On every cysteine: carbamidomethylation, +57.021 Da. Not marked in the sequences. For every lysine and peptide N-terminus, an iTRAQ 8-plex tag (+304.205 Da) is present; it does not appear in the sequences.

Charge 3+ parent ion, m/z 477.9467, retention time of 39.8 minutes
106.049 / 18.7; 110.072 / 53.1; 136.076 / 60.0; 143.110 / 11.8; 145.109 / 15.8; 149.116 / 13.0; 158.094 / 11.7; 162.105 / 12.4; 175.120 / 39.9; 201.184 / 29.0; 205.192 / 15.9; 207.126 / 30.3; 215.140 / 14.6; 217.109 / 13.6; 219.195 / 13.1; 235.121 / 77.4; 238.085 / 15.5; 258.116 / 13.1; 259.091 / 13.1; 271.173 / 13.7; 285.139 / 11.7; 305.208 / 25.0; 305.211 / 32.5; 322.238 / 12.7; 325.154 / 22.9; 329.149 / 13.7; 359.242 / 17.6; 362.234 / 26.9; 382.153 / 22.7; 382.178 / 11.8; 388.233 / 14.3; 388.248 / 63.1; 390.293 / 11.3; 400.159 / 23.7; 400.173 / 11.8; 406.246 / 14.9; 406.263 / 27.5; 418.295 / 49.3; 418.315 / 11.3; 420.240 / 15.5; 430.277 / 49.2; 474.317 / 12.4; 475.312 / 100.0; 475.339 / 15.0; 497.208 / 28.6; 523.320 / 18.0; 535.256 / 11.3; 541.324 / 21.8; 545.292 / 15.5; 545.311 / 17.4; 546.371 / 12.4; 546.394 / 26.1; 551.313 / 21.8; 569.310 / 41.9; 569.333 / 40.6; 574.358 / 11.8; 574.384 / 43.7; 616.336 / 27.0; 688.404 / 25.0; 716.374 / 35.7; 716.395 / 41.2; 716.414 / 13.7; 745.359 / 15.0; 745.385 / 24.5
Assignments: 158.094 (y(1)-NH3), 175.120 (y(1)), 207.126 (y(4)-NH3++), 271.173 (y(2)-NH3), 305.211 (tag ion), 359.242 (y(3)), 418.295 (b(1)), 430.277 (y(4)), 475.312 (b(2)), 545.311 (y(5)), 546.394 (a(3)), 574.384 (b(3)), 616.336 (y(6)), 745.385 (y(7))
Ranked matches: {"LGVLEADAAIR": 0.99}
Molecular formula: C56[13C]7H110N17[15N]O19; Calculated monoisotopic mass: 1430.8400 Da; Intensity explained: 30%; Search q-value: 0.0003; Precursor neutral mass: 1430.818 Da; Order not fixed by the main ion series: A9-I10

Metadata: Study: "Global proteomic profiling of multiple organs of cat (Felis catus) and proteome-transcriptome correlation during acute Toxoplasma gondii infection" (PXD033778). Origin (species): Felis catus. Sample conditions: time: 7 days post-infection. The protease here was trypsin. Tandem mass spectra were obtained on TripleTOF 5600.